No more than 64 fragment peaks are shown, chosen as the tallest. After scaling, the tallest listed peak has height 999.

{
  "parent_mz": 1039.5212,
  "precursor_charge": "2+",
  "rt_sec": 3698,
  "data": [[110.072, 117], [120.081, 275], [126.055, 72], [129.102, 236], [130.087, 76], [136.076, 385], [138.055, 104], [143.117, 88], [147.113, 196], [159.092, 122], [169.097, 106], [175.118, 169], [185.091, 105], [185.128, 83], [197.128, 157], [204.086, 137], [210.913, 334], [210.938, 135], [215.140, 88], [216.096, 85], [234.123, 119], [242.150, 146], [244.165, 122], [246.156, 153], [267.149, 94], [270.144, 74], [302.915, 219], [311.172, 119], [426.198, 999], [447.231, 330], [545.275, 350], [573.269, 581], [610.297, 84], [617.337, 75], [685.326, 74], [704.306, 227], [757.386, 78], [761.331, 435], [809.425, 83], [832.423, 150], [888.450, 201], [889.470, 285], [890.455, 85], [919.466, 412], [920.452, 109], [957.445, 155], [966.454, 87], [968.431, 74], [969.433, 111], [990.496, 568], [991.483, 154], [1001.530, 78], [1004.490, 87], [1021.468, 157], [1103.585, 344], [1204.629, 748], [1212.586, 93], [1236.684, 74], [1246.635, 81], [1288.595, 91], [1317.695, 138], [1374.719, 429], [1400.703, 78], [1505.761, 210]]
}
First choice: (+26.02)-LGNDFMGITLASSQAVSNAR
Chance of being right: 0.90
PTMs: an acetaldehyde adduct on the N-terminus | Theoretical neutral mass: 2077.0262 Da | Share of listed intensity explained: 59% | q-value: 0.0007 | Organism: Homo sapiens | Neutral mass: 2077.028 Da
Fragment assignments: 175.118: y1+, 246.156: y2+, 447.231: y4+, 617.337: y6+, 832.423: y8+, 919.466: y9+, 990.496: y10+, 1103.585: y11+, 1204.629: y12+, 1317.695: y13+, 1374.719: y14+, 1505.761: y15+, 197.128: b2+, 311.172: b3+, 426.198: b4+, 573.269: b5+, 704.306: b6+, 761.331: b7+, 1246.635: b12+, 957.445: b9-H2O+, 545.275: a5+, 185.128: int. LA, 215.140: int. IT, 216.096: int. SQ, 120.081: imm. F

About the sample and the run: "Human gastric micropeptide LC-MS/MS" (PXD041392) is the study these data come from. Origin (species): Homo sapiens. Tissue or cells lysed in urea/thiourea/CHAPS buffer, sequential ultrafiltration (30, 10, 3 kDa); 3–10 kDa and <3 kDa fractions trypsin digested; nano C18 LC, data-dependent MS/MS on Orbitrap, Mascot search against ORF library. Conditions of this sample: extract: 3-10 kDa ultrafiltration fraction. Digestion of the proteins employed trypsin. Peptides were fragmented with HCD and the spectra were recorded on Orbitrap Fusion Lumos.